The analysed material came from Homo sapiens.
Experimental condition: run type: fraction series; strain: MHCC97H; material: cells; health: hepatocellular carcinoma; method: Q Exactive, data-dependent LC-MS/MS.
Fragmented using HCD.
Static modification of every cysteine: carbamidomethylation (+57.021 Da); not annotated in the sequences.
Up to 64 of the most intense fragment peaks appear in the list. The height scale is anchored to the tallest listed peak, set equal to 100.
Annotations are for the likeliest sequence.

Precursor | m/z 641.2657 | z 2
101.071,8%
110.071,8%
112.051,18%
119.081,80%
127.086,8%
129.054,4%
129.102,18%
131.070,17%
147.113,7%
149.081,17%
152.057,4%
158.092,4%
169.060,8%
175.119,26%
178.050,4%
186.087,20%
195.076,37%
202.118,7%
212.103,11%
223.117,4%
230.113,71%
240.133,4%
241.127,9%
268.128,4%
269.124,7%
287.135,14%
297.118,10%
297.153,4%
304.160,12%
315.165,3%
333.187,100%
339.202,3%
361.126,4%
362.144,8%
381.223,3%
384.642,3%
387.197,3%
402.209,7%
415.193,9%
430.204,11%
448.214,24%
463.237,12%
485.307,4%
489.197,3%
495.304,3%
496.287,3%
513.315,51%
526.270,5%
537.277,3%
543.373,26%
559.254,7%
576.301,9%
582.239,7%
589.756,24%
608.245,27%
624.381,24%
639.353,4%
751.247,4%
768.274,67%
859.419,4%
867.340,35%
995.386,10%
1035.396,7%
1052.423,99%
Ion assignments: Q immonium (101.071), y_1-NH3 (158.092), y_1 (175.119), QG internal (186.087), a_2 (202.118), b_2-H2O (212.103), b_2 (230.113), b_3-H2O (269.124), b_3 (287.135), y_3 (333.187), y_6 2+ (384.642), a_4 (387.197), b_4 (415.193), y_4-H2O (430.204), y_4 (448.214), y_8-H2O 2+ (489.197), y_5 (608.245), y_6-NH3 (751.247), y_6 (768.274), y_7 (867.340), y_9-NH3 (1035.396), y_9 (1052.423)
Interpretation: TQGQVCCN[Deamidated]GTR
Reliability: confident, 99%
Lower-ranked matches: n/a
PTMs: deamidation on N8
Monoisotopic mass: 1280.5238 Da
Matched intensity: 53%
Protein's organism: Homo sapiens
Order not shown by the fragments: T1-Q2, G9-T10